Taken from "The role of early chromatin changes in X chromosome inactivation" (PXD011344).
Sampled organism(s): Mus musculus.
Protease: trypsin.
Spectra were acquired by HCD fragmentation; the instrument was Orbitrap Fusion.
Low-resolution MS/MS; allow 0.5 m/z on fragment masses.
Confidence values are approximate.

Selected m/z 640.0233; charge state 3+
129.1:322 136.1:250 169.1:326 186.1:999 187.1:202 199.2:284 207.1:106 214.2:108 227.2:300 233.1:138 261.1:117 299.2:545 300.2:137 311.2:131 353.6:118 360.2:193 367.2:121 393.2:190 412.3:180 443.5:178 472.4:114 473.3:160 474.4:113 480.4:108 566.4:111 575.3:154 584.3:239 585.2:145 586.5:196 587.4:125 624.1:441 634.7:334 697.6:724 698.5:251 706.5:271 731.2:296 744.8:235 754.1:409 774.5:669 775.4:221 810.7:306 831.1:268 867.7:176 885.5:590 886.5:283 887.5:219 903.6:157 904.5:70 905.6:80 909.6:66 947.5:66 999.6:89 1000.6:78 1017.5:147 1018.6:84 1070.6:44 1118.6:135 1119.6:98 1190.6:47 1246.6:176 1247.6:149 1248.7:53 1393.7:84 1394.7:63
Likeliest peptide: GQLLIFGATNW[+15.9949]DLIGRK (confidence 70%)
Measured neutral mass: 1917.048 Da
Ions assigned: b_2 at 186.1, y_12²⁺ at 697.6, y_7-H2O at 885.5, b_3 at 299.2, y_11²⁺ at 624.1, y_13²⁺ at 754.1, b_2-NH3 at 169.1, y_1-H2O at 129.1, y_14²⁺ at 810.7, y_5 at 586.5, y_3 at 360.2, b_4 at 412.3, y_11 at 1246.6, y_4 at 473.3, y_7 at 903.6, y_11 13C at 1247.6, y_8 at 1017.5, y_9 at 1118.6, y_9 13C at 1119.6, y_8 13C at 1018.6, y_12 at 1393.7, y_7 13C at 904.5, y_12 13C at 1394.7